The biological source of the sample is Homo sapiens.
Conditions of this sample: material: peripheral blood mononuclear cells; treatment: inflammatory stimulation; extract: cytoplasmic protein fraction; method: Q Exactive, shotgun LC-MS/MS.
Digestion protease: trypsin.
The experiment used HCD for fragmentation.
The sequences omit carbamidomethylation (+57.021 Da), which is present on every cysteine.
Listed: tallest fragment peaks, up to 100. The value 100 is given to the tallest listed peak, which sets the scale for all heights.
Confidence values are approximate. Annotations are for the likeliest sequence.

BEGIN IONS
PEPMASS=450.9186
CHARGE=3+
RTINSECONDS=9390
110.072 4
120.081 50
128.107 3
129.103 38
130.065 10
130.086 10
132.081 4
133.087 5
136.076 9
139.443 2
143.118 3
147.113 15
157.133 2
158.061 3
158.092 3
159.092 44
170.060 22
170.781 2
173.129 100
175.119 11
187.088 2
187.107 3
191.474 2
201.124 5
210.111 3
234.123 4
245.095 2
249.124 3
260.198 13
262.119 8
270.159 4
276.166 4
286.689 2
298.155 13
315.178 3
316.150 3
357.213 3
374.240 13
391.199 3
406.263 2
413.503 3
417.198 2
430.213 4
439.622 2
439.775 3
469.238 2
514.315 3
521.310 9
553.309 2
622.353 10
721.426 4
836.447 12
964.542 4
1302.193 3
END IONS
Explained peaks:
m/z 147.113: y1 +K
m/z 260.198: y2 +L
m/z 374.240: y3 +N
m/z 521.310: y4 +F
m/z 622.353: y5 +T
m/z 721.426: y6 +V
m/z 836.447: y7 +D
m/z 964.542: y8 +K
m/z 201.124: b2 +SL
m/z 129.103: y1-H2O
m/z 130.086: y1-NH3
m/z 357.213: y3-NH3
m/z 173.129: a2
m/z 234.123: int. FN-CO
m/z 249.124: int. TF
m/z 262.119: int. FN
m/z 316.150: int. DVT
m/z 430.213: int. WKD
m/z 120.081: immonium F
m/z 159.092: immonium W
Ranked matches:
#1 SLWKDVTFNLK (prob. 0.99)
Monoisotopic mass: 1349.7343 Da | Intensity explained: 71% | Cleavages seen: 9 of 10 | Source protein: Oxysterol-binding protein-related protein 9 (OSBPL9, Q96SU4) | Residues: 667-677 | Taxon: Homo sapiens | Neutral mass: 1349.734 Da | Residues whose order the peaks leave open: S1-L2